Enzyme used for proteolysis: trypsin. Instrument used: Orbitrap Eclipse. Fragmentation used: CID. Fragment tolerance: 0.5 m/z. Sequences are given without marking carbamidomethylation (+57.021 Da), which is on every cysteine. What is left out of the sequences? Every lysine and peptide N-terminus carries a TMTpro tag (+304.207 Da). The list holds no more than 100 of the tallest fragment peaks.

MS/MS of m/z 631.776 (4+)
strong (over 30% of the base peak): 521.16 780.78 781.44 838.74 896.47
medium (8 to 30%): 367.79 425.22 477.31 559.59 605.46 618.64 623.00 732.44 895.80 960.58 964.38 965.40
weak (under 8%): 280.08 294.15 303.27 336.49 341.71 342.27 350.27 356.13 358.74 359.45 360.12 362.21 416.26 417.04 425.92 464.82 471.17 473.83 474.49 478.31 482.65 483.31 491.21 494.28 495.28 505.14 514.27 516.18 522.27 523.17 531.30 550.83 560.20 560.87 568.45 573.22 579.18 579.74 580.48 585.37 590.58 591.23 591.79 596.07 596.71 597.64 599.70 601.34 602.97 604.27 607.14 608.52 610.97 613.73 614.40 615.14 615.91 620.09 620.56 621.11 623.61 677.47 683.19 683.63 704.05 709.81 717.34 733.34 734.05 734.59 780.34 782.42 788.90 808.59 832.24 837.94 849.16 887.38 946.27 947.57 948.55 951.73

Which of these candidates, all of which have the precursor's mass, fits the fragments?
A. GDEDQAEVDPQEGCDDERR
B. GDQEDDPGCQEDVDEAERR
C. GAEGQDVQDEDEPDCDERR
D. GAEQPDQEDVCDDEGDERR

The answer is B, GDQEDDPGCQEDVDEAERR.

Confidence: 0.99
Peak identities: 362.21 = b1 | 367.79 = b4++ or y9-H2O+++ | 425.22 = b5++ | 477.31 = b2 | 478.31 = b2 isotope | 521.16 = y13+++ | 531.30 = y4 | 559.59 = y14+++ or y9++ | 605.46 = b3 | 717.34 = b4-NH3 | 732.44 = y12++ | 780.78 = y13++ | 838.74 = y14++ | 895.80 = y15++ | 960.58 = y16++ | 964.38 = b6 | 965.40 = b6 isotope